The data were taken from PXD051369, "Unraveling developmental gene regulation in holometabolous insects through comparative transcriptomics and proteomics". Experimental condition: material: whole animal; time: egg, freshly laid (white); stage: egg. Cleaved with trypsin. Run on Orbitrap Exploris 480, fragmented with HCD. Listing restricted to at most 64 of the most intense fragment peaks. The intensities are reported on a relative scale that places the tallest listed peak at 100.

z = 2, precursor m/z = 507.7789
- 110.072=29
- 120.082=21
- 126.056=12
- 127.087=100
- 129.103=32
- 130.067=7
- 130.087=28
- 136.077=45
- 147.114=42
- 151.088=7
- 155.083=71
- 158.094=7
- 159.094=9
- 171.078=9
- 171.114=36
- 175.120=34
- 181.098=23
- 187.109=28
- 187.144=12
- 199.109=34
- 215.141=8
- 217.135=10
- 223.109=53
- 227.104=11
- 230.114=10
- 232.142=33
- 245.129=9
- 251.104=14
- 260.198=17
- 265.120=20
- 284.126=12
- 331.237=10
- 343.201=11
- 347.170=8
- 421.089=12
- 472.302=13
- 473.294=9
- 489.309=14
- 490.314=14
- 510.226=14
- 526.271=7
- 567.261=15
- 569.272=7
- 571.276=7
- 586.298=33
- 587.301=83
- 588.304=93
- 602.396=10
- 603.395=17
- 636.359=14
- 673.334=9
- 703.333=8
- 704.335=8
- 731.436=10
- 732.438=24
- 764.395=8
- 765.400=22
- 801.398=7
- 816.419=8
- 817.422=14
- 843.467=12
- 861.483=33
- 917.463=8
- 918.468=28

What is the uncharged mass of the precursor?
Subtract 1.00728 from the m/z and multiply the result by 2: 1013.543 Da.

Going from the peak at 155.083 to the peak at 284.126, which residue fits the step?
Difference 129.043, in line with glutamate (E) (residue mass 129.043).

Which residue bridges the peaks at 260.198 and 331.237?
Gap: 71.039 | Match: alanine (A) | Residue mass: 71.037

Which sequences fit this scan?
GPEELSAAIK - 99%

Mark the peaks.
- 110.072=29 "none"
- 120.082=21 "none"
- 126.056=12 "none"
- 127.087=100 "a2+"
- 129.103=32 "y1-H2O+"
- 130.067=7 "none"
- 130.087=28 "y1-NH3+"
- 136.077=45 "none"
- 147.114=42 "y1+"
- 151.088=7 "none"
- 155.083=71 "b2+"
- 158.094=7 "none"
- 159.094=9 "none"
- 171.078=9 "none"
- 171.114=36 "none"
- 175.120=34 "none"
- 181.098=23 "none"
- 187.109=28 "none"
- 187.144=12 "none"
- 199.109=34 "none"
- 215.141=8 "none"
- 217.135=10 "none"
- 223.109=53 "none"
- 227.104=11 "none"
- 230.114=10 "internal SAA"
- 232.142=33 "none"
- 245.129=9 "none"
- 251.104=14 "none"
- 260.198=17 "y2+"
- 265.120=20 "none"
- 284.126=12 "b3+"
- 331.237=10 "y3+"
- 343.201=11 "internal LSAA"
- 347.170=8 "none"
- 421.089=12 "none"
- 472.302=13 "none"
- 473.294=9 "none"
- 489.309=14 "y5+"
- 490.314=14 "none"
- 510.226=14 "none"
- 526.271=7 "none"
- 567.261=15 "none"
- 569.272=7 "none"
- 571.276=7 "none"
- 586.298=33 "none"
- 587.301=83 "none"
- 588.304=93 "none"
- 602.396=10 "y6+"
- 603.395=17 "none"
- 636.359=14 "none"
- 673.334=9 "none"
- 703.333=8 "none"
- 704.335=8 "none"
- 731.436=10 "y7+"
- 732.438=24 "none"
- 764.395=8 "none"
- 765.400=22 "none"
- 801.398=7 "none"
- 816.419=8 "none"
- 817.422=14 "none"
- 843.467=12 "none"
- 861.483=33 "none"
- 917.463=8 "none"
- 918.468=28 "none"

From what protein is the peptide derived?
Malate dehydrogenase (A0A8R2AS55), residues 86 to 95.

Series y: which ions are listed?
y1, y2, y3, y5, y6 and y7.

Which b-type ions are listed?
b2 and b3.